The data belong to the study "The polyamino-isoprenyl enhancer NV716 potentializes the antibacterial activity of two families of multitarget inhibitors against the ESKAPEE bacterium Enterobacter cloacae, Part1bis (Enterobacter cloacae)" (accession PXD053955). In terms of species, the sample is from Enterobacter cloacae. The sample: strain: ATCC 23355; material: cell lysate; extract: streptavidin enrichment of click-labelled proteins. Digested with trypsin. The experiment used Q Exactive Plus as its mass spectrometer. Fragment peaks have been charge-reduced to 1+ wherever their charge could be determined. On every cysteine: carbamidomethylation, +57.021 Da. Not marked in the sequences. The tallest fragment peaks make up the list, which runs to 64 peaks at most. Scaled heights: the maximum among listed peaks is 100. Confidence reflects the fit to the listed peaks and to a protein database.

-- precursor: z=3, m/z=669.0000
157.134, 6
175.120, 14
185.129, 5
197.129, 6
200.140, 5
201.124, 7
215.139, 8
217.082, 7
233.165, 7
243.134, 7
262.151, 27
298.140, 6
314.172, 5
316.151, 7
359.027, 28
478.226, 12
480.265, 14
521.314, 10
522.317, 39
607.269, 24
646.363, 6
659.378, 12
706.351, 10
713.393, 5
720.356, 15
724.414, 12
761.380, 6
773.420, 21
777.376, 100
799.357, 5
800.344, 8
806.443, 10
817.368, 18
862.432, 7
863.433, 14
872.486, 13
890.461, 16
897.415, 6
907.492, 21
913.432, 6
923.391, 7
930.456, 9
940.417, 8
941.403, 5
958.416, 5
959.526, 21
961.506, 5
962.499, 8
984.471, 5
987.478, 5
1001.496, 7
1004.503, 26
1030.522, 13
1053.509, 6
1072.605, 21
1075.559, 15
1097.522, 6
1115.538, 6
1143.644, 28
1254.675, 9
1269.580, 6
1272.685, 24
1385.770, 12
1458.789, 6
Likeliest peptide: TGNTDSLQLANIGLETDSR (prob. 99%)
Chemical formula: C81H137N25O34
Precursor mass error: +1.1 ppm
Intensity explained: 39%
Bond coverage: 10 of 18
Source protein: Soluble pyridine nucleotide transhydrogenase (sthA, A0A7H8UBS3)
Protein positions: 272-290
Organism: Enterobacter cloacae
Precursor neutral mass: 2003.978 Da
Order not shown by the fragments: T1-Q8, T16-D17
Explained peaks:
157.134, 6 (none)
175.120, 14 (y1)
185.129, 5 (none)
197.129, 6 (none)
200.140, 5 (none)
201.124, 7 (none)
215.139, 8 (none)
217.082, 7 (none)
233.165, 7 (none)
243.134, 7 (none)
262.151, 27 (y2)
298.140, 6 (internal DSL-H2O)
314.172, 5 (none)
316.151, 7 (internal DSL)
359.027, 28 (none)
478.226, 12 (y4)
480.265, 14 (none)
521.314, 10 (none)
522.317, 39 (none)
607.269, 24 (y5)
646.363, 6 (none)
659.378, 12 (none)
706.351, 10 (none)
713.393, 5 (none)
720.356, 15 (y6)
724.414, 12 (none)
761.380, 6 (none)
773.420, 21 (none)
777.376, 100 (y7)
799.357, 5 (b8-H2O)
800.344, 8 (b8-NH3)
806.443, 10 (none)
817.368, 18 (b8)
862.432, 7 (none)
863.433, 14 (none)
872.486, 13 (none)
890.461, 16 (y8)
897.415, 6 (none)
907.492, 21 (none)
913.432, 6 (b9-NH3)
923.391, 7 (none)
930.456, 9 (b9)
940.417, 8 (none)
941.403, 5 (none)
958.416, 5 (none)
959.526, 21 (none)
961.506, 5 (none)
962.499, 8 (none)
984.471, 5 (b10-NH3)
987.478, 5 (y9-NH3)
1001.496, 7 (b10)
1004.503, 26 (y9)
1030.522, 13 (none)
1053.509, 6 (none)
1072.605, 21 (none)
1075.559, 15 (none)
1097.522, 6 (b11-H2O)
1115.538, 6 (b11)
1143.644, 28 (none)
1254.675, 9 (none)
1269.580, 6 (none)
1272.685, 24 (none)
1385.770, 12 (none)
1458.789, 6 (none)